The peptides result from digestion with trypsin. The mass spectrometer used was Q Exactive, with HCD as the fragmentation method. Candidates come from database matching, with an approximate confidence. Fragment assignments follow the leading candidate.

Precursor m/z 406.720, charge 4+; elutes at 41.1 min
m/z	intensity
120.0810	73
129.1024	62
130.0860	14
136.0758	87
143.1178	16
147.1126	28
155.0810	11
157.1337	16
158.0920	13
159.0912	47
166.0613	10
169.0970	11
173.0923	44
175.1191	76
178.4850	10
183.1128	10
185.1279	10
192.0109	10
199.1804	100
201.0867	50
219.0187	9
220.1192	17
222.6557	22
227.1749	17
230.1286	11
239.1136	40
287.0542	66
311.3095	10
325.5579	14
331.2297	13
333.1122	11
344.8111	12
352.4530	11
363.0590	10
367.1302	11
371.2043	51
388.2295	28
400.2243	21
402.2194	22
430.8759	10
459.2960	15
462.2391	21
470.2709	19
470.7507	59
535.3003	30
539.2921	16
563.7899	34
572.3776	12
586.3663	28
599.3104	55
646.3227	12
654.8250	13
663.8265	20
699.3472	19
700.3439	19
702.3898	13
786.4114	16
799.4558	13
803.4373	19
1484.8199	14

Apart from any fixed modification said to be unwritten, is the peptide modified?
No modifications to list.

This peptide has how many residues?
Peptide length = 13 residues.

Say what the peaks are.
158.0920: y1-NH3
159.0912: imm W
175.1191: y1
199.1804: a2
222.6557: y3 2+
227.1749: b2
402.2194: y6 2+
462.2391: y7-NH3 2+
470.7507: y7 2+
563.7899: y8 2+
599.3104: y9 2+
654.8250: y10-H2O 2+
663.8265: y10 2+
699.3472: y11 2+
702.3898: y5
786.4114: y6-NH3
803.4373: y6

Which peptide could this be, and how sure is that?
LIAEAWHTEEIRR 99%